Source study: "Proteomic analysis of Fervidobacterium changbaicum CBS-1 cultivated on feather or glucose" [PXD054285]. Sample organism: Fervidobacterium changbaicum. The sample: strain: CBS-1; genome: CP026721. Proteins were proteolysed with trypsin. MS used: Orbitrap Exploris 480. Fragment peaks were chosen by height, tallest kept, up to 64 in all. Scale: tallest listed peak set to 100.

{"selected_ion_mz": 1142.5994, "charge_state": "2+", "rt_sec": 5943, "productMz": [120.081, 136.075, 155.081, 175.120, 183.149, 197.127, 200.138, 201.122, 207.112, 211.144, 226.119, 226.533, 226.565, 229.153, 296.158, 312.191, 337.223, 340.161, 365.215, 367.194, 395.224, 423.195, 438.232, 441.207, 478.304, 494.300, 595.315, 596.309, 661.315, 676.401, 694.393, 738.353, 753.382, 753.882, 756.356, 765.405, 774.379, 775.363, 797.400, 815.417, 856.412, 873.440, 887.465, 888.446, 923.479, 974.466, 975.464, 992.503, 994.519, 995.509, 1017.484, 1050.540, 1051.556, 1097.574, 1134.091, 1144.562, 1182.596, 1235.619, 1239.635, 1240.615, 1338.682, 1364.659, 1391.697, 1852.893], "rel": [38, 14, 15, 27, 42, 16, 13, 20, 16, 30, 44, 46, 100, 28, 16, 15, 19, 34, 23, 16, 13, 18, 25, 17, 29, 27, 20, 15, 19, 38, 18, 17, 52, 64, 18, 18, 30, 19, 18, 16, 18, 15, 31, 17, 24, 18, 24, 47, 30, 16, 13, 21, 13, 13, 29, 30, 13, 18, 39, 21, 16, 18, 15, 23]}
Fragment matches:
y_1 +R 175.120
y_8 974.466
y_12(2+) 753.382
y_18(2+) 1051.556
b_3 +[Gln->pyro-Glu]-QAI 296.158
b_4 +A 367.194
b_5 +A 438.232
b_10 1050.540
a_2 155.081
imm F 120.081
y_12(2+) iso1 753.882
Match: [Gln->pyro-Glu]-QAIAALIDRDFIC[Carbamidomethyl]NQVLQGR
ID confidence: 0.90
Modified residues: cyclisation to pyroglutamate on the N-terminus and carbamidomethylation on C13
Monoisotopic mass: 2283.1794 Da
Precursor mass error: +2.1 ppm
Matched intensity: 19%
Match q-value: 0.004
Organism: Fervidobacterium changbaicum
Observed mass: 2283.184 Da
Order not shown by the fragments: Q1-A2, L6-D8, R9-D10, F11-I12, C13-G19